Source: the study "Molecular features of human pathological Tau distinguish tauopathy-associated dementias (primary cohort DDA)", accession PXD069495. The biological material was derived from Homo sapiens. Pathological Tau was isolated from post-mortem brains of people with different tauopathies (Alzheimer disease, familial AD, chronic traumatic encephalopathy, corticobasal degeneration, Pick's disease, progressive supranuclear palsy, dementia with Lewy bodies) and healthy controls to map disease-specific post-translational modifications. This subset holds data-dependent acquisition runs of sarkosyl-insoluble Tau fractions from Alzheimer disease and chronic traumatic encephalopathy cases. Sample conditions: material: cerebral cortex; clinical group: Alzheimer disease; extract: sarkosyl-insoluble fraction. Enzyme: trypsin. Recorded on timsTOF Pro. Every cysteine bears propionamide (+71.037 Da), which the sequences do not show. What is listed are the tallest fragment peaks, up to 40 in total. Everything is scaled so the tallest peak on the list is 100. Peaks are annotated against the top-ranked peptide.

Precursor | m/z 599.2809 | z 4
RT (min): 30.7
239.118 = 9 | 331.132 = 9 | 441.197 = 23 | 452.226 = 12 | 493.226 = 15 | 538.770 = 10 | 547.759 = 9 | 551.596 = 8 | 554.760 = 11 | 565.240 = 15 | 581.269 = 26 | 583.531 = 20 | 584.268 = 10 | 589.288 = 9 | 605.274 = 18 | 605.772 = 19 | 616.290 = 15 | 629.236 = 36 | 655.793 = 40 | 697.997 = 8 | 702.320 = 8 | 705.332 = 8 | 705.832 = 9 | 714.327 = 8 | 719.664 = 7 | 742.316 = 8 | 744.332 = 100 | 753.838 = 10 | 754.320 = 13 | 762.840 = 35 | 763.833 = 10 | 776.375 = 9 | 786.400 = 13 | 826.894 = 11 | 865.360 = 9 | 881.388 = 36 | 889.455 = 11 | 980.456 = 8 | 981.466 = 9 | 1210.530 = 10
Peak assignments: 239.118 [b2]; 441.197 [y6^2]; 452.226 [y3]; 493.226 [b8^2]; 547.759 [y8^2]; 551.596 [y13^3]; 565.240 [b5-CH4SO]; 581.269 [y4]; 584.268 [b10-H2O^2]; 589.288 [y14^3]; 605.274 [y9^2]; 605.772 [y9^2 iso1]; 629.236 [b5]; 655.793 [y10^2]; 705.332 [y11^2]; 705.832 [y11^2 iso1]; 714.327 [a6]; 742.316 [b6]; 744.332 [y5]; 753.838 [y12-H2O^2]; 754.320 [y12-NH3^2]; 762.840 [y12^2]; 826.894 [y13^2]; 881.388 [y6]; 980.456 [y7]; 981.466 [y7 iso1]
Best match: THM[Oxidation]QDLKDVTN[Deamidated]NVHYENYR
Estimated probability: 80%
Competing matches: THM[Oxidation]QDLKDVTNN[Deamidated]VHYENYR (20%)
The peaks do not settle the modification site.
Source protein: Septin-7 (SEPTIN7, Q16181)
Protein's organism: Homo sapiens
Neutral mass: 2393.094 Da